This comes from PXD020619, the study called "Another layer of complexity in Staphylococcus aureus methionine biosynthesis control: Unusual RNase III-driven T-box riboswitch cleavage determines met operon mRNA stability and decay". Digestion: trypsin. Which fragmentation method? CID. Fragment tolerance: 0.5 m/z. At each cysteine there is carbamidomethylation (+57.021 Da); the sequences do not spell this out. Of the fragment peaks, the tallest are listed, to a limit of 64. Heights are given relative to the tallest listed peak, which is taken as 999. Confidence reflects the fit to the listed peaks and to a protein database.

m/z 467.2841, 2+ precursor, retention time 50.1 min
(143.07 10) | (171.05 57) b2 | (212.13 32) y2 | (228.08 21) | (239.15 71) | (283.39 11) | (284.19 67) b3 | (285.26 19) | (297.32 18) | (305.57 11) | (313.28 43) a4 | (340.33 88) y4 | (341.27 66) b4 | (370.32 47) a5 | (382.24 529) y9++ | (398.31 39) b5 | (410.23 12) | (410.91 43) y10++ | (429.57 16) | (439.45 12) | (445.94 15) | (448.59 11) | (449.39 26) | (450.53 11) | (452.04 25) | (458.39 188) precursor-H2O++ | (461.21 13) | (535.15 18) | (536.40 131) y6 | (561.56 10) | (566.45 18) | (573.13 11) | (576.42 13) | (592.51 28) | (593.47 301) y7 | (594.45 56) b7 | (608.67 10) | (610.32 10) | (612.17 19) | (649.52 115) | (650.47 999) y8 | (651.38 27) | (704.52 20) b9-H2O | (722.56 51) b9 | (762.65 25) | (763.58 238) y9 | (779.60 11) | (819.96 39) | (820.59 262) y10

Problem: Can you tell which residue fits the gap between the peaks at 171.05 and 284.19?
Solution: Here the gap is 113.14, a match for leucine or isoleucine (L/I) with its residue mass of 113.08.

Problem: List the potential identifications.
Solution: {"IGIGGPVGAGK[Label:13C(6)15N(2)]": 0.99}

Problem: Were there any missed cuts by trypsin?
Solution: No missed cleavages.